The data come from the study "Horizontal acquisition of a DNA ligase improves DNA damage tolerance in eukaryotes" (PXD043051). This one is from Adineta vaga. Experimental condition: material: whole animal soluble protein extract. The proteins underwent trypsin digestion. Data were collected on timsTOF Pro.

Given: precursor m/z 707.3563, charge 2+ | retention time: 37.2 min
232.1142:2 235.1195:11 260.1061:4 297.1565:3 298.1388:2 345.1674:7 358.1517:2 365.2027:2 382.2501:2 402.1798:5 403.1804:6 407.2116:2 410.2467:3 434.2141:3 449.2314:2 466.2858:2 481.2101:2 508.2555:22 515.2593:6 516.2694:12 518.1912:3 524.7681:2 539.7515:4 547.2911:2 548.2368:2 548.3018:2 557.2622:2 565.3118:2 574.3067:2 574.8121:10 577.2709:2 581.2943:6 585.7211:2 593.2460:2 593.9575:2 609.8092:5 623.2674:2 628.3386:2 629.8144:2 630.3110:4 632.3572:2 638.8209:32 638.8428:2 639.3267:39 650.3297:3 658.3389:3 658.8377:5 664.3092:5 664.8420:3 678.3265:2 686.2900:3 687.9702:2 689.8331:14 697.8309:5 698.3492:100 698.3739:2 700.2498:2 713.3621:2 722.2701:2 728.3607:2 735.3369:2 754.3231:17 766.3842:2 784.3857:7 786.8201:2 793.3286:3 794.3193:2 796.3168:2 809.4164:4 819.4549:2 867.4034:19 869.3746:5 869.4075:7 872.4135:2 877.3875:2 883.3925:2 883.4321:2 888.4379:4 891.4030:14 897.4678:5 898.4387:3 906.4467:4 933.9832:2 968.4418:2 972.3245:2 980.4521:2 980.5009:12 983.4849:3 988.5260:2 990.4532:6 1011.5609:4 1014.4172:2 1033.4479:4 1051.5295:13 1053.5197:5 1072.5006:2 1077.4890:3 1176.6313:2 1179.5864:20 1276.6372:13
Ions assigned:
407.2116 → y3
508.2555 → y4
754.3231 → y6
867.4034 → y7
980.5009 → y8
1051.5295 → y9
1179.5864 → y10
1276.6372 → y11
638.8209 → y11^2+
235.1195 → b2
434.2141 → b4
547.2911 → b5
906.4467 → b8
581.2943 → y10-H2O^2+
629.8144 → y11-H2O^2+
630.3110 → y11-NH3^2+
345.1674 → b3-H2O
888.4379 → b8-H2O
698.3492 → prec-H2O^2+
297.1565 → internal PQA
639.3267 → y11^2+ isotope
Best hit: HPQALLMDTTMR
Probability: 99%
Runners-up: none
Modified residues: none; Elemental formula: C59H100N18O18S2; Monoisotopic mass: 1412.6904 Da; Error: +5.4 ppm; Observed mass: 1412.698 Da; Order not fixed by the main ion series: M7-D8, T10-R12